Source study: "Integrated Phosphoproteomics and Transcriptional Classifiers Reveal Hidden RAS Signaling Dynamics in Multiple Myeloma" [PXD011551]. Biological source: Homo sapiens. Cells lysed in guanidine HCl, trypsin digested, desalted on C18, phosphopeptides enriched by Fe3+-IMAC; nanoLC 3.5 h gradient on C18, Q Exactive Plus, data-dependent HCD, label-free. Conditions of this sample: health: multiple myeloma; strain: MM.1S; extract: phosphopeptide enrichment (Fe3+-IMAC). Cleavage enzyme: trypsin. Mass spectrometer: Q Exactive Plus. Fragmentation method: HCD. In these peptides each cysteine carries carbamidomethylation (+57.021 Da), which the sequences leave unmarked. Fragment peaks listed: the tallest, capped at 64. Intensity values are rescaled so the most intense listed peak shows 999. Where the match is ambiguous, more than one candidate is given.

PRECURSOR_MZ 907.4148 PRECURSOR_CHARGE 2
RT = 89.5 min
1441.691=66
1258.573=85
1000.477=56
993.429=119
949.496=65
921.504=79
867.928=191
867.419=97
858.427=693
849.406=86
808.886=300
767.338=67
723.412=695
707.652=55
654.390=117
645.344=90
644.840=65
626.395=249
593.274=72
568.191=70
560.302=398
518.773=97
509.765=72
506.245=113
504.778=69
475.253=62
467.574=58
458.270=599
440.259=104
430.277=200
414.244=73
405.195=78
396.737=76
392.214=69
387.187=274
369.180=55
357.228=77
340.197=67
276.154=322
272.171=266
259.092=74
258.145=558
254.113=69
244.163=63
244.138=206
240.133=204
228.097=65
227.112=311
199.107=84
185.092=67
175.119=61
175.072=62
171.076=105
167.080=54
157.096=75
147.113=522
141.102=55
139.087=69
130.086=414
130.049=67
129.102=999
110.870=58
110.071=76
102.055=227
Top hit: SRLTPVS[Phospho]PESSSTEEK
Chance of being right: 0.99
Modified residues: phosphorylation on S7
Precursor error: +0.4 ppm
Explained intensity: 68%
Precursor neutral mass: 1812.815 Da
Matched peaks: 102.06 [E immonium], 129.10 [y1-H2O+], 130.09 [y1-NH3+], 147.11 [y1+], 175.07 [internal SS], 199.11 [internal TP], 227.11 [b2-NH3+], 244.14 [b2+], 258.15 [y2-H2O+], 259.09 [internal EE], 276.15 [y2+], 340.20 [b3-NH3+], 387.19 [y3-H2O+], 405.20 [y3+], 430.28 [a4+], 440.26 [b4-H2O+], 458.27 [b4+], 475.25 [b9-H3PO4++], 506.25 [y4+], 518.77 [b10-H3PO4++], 593.27 [y5+], 626.40 [a6+], 654.39 [b6+], 723.41 [b7-H3PO4+], 767.34 [y7+], 858.43 [precursor-H3PO4++], 993.43 [y9+], 1258.57 [y12-H3PO4+]